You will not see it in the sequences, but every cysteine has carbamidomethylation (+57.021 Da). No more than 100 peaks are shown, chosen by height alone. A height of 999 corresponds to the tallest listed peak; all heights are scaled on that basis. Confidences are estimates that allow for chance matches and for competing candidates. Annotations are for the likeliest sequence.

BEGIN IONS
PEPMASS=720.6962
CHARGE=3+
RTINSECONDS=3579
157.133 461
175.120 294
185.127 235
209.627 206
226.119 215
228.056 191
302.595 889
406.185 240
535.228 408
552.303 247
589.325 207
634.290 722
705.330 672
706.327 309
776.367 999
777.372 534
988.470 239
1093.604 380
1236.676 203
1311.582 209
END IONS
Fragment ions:
y1+	175.120
y3+	406.185
y4+	535.228
y5+	634.290
y6+	705.330
y7+	776.367
y11+	1311.582
y17++	988.470
b2+	185.127
b10+	1093.604
a2+	157.133
y6+ 13C	706.327
y7+ 13C	777.372
Sequence: LATTLVHLEDYQAAVECAR
How sure: 0.99
Precursor mass error: -0.6 ppm
Explained intensity: 73%
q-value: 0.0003
Species: Aspergillus brasiliensis
Order not shown by the fragments: L1-A2, T3-L8, E9-D10, Y11-Q12, C17-A18

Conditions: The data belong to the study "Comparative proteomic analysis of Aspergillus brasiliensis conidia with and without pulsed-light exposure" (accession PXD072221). The sample material stems from Aspergillus brasiliensis CBS 101740. Experimental condition: strain: CBS 101740; material: conidia; treatment: untreated control; dose: 0 J/cm2. Digestion: trypsin. MS used: Q Exactive HF.